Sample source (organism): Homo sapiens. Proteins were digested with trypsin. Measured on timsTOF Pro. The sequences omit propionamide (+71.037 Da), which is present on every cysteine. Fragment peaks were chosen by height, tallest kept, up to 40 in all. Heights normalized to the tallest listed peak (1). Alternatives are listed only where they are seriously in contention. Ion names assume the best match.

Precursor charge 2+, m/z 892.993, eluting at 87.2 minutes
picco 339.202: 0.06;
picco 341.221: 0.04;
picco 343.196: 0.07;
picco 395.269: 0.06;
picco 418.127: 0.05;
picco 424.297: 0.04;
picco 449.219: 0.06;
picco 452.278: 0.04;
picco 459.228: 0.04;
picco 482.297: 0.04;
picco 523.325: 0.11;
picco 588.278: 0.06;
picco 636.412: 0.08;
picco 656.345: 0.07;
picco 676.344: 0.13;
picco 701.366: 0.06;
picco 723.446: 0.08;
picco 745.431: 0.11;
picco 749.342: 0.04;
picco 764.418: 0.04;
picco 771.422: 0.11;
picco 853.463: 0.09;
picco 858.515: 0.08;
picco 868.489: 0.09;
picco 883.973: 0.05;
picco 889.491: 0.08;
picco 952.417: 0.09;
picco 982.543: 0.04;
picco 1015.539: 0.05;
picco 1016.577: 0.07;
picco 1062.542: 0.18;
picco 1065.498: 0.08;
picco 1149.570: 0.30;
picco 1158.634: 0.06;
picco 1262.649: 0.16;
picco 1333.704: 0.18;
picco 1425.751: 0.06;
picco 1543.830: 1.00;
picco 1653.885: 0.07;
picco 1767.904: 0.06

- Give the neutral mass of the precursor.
  Evaluating 2 × (m/z − 1.00728) gives 1783.971 Da.

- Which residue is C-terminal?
  The residue is lysine (K).

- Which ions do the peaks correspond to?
  y14 1543.830
y10 1149.570
y12 1333.704
y9 1062.542
y11 1262.649
y6 676.344
b5 523.325
b6 636.412
b7 723.446
internal-PIALSC 656.345
y15-H2O 1653.885
b3 339.202
y4 449.219
prec-H2O++ 883.973
internal-PIALS 482.297
internal-LNI 341.221
b4 452.278

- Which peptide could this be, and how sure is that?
    LQPIALSCVLNIGACK, 0.99

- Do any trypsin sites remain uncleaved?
  Zero.

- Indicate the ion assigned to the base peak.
  Ion y14 is the peak at m/z 1543.830: the last 14 residues (PIALSCVLNIGACK), charge 1+.

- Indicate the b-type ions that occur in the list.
  b3, b4, b5, b6 and b7.